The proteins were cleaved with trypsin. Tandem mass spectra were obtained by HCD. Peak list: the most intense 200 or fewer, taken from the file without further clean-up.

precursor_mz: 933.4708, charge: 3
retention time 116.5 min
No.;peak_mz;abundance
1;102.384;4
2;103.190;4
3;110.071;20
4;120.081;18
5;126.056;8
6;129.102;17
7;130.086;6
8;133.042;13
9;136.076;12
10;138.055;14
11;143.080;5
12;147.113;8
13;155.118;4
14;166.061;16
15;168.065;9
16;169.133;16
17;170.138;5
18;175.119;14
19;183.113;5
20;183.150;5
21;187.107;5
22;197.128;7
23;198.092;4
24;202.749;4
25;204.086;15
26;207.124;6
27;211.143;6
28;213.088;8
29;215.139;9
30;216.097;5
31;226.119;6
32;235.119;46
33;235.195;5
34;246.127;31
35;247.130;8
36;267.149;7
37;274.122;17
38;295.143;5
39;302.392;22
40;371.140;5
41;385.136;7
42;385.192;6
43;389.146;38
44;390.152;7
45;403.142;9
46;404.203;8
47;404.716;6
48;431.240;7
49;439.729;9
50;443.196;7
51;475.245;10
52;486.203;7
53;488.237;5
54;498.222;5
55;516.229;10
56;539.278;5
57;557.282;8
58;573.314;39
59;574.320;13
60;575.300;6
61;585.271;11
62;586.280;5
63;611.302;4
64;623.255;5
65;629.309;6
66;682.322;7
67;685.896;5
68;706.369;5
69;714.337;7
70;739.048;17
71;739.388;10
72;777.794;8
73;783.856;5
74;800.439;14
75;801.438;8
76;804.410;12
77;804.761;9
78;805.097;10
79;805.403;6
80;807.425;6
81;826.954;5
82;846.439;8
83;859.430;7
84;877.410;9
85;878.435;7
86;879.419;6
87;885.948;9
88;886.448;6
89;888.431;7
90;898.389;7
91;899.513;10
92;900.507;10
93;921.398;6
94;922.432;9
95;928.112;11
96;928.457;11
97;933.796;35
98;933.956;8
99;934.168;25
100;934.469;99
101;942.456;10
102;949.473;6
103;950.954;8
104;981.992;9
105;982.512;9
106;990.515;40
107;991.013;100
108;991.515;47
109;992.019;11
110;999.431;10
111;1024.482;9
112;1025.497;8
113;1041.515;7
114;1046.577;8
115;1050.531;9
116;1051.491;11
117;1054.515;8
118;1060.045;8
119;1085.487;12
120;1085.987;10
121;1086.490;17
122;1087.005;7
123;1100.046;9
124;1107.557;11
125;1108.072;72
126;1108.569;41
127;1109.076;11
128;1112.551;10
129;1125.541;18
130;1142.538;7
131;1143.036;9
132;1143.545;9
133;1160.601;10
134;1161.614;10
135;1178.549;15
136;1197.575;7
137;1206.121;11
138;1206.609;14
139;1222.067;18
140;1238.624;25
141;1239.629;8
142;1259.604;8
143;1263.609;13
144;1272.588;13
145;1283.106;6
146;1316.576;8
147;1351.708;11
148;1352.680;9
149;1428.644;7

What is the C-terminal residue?
R, that is, arginine.

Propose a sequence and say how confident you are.
1) C(+57.02)LDPVPHPINFGGPHNFVQVPGFPR: almost certain, 99%

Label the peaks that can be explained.
110.071 (imm. H) | 120.081 (imm. F) | 133.042 (a1) | 175.119 (y1) | 246.127 (a2) | 247.130 (a2 isotope) | 274.122 (b2) | 371.140 (b3-H2O) | 389.146 (b3) | 390.152 (b3 isotope) | 431.240 (int. PVPH) | 486.203 (b4) | 557.282 (a5) | 573.314 (y5) | 574.320 (y5 isotope) | 585.271 (b5) | 586.280 (b5 isotope) | 682.322 (b6) | 706.369 (int. PHPINF) | 800.439 (y7) | 801.438 (y7 isotope) | 899.513 (y8) | 900.507 (y8 isotope) | 981.992 (y18-NH3++) | 990.515 (y18++) | 1046.577 (y9) | 1050.531 (y19-NH3++) | 1107.557 (y20++) | 1125.541 (b10-H2O)

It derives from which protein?
Contactin-associated protein 1 (Cntnap1, O54991, Mus musculus), residues 356 to 380; it is shared, with other genes numbering 1.